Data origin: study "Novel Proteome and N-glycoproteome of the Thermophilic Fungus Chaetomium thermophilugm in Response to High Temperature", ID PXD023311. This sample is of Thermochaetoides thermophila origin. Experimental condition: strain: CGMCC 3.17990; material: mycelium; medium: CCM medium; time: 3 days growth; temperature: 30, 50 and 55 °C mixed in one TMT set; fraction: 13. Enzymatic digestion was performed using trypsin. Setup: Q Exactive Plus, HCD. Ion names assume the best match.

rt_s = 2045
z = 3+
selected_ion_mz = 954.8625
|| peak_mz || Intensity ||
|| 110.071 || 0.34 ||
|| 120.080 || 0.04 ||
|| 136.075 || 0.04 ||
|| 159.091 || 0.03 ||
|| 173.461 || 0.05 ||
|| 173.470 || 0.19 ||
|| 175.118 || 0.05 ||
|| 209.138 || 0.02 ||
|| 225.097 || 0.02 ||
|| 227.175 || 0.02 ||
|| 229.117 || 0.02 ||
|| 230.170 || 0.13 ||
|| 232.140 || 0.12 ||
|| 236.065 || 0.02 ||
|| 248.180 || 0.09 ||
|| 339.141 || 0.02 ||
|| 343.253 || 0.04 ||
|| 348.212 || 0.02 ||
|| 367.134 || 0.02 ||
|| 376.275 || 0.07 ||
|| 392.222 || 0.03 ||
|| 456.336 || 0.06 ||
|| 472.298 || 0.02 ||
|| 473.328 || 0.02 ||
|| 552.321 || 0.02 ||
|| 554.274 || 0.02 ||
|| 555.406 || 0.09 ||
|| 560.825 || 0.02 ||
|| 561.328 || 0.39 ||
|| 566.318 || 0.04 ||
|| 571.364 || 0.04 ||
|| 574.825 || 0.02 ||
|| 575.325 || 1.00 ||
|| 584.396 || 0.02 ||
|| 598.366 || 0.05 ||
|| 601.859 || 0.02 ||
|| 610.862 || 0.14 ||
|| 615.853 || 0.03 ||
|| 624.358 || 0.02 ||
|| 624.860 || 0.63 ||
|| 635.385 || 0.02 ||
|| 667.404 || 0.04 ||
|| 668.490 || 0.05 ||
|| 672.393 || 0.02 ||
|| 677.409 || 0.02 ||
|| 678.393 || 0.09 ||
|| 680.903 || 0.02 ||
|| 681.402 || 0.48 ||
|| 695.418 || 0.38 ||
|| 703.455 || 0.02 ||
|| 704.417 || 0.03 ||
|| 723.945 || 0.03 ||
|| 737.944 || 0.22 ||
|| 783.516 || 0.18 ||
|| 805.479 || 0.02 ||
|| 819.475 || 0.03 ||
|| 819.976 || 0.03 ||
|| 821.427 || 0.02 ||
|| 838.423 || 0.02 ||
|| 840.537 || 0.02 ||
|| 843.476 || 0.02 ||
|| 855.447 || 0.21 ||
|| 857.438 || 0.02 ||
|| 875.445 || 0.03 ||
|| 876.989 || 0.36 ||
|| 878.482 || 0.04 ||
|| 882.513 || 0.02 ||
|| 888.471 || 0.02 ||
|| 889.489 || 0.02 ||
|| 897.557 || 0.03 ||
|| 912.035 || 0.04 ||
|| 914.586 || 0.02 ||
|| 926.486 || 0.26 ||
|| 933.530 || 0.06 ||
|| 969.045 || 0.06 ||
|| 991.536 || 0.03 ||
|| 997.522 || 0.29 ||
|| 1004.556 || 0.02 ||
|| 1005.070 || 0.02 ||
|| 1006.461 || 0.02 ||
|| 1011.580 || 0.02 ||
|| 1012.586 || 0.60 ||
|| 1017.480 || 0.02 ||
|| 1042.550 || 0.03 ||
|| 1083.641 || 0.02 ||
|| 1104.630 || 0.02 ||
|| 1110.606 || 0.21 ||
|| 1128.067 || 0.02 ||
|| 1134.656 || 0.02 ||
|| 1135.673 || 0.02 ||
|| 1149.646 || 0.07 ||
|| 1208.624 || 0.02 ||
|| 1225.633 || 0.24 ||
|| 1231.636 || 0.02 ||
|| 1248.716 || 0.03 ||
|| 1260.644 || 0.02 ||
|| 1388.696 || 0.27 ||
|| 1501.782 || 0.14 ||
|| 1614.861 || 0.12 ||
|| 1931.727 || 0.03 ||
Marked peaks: 175.118 [y1]; 232.140 [y2]; 598.366 [y6]; 695.418 [y7]; 348.212 [y7++]; 855.447 [y8]; 926.486 [y9]; 997.522 [y10]; 1110.606 [y11]; 1225.633 [y12]; 1388.696 [y13]; 1501.782 [y14]; 1614.861 [y15]; 343.253 [b1]; 456.336 [b2]; 555.406 [b3]; 668.490 [b4]; 783.516 [b5]; 840.537 [b6]; 897.557 [b7]; 1012.586 [b8]; 1149.646 [b9]; 575.325 [b9++]; 1248.716 [b10]; 624.860 [b10++]; 681.402 [b11++]; 737.944 [b12++]; 819.475 [b13++]; 876.989 [b14++]; 933.530 [b15++]; 969.045 [b16++]; 678.393 [y7-NH3]; 838.423 [y8-NH3]; 566.318 [b9-H2O++]; 615.853 [b10-H2O++]; 672.393 [b11-H2O++]; 227.175 [LL internal]; 229.117 [LD internal]; 367.134 [GGDH internal]; 110.071 [immonium H]; 136.075 [immonium Y]; 230.170 [whole tag]; 819.976 [b13++ isotope]
Best candidate: [TMT6plex]-LLVLDGGDHVLLYDLAAC[Carbamidomethyl]PPGLVGR
Confidence: 99%
Runners-up: none
Modifications: a TMT 6/10/11-plex tag on the N-terminus and carbamidomethylation on C18; Elemental formula: C127[13C]4H213N32[15N]O36S; Error: -0.7 ppm; Bond coverage: 21 of 24; Protein match: Lethal giant larvae (Lgl)-like C-terminal domain-containing protein (CTHT_0016850, G0S2D5); Neutral mass: 2861.566 Da; Residues whose order the peaks leave open: P20-V23